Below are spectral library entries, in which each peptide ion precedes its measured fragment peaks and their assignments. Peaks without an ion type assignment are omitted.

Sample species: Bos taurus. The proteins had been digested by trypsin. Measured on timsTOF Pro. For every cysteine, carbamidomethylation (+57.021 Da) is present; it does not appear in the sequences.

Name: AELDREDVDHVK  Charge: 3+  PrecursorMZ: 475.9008
'201.085','0.03' [b2] '383.235','0.13' [y3] '401.177','0.05' [int(DRE)] '498.263','0.11' [y4] '514.257','0.05' [int(ELDR)] '556.766','0.06' [y9 2+] '597.330','0.13' [y5] '668.822','0.05' [y11-H2O 2+]
'980.464','0.06' [y8-NH3] '997.498','0.05' [y8] '1207.602','0.15' [y10-H2O] '1225.610','1.00' [y10] '1354.649','0.50' [y11]
Match probability: 0.99